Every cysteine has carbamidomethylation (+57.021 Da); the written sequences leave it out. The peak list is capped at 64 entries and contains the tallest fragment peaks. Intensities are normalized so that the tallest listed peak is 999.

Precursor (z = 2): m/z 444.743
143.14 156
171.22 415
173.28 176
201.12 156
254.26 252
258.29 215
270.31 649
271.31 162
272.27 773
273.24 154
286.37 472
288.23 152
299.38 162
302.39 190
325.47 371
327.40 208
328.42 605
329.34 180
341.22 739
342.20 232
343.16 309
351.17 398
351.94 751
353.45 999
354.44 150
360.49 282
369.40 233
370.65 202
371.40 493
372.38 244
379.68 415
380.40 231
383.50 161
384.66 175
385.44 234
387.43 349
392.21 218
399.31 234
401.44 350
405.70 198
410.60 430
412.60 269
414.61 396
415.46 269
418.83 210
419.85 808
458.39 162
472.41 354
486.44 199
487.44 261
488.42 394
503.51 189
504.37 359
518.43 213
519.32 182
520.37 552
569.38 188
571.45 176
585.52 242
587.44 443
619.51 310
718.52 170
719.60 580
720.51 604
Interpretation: SLSISESR(+10.01) (confidence 0.45)
Identified fragments:
  173.28 a2
  254.26 y2-H2O
  270.31 b3-H2O
  272.27 y2
  288.23 b3
  401.44 b4 or y3
  488.42 y4

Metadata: The material is from Mus musculus. Sample conditions: material: embryonic stem cells; silac mix: empty vector IP (light) vs Tet1 FLAG IP (heavy). Protein digestion was performed with trypsin. Instrument used: LTQ Orbitrap Velos. Fragmentation used: CID. MS2 resolution: low (0.5 m/z tolerance).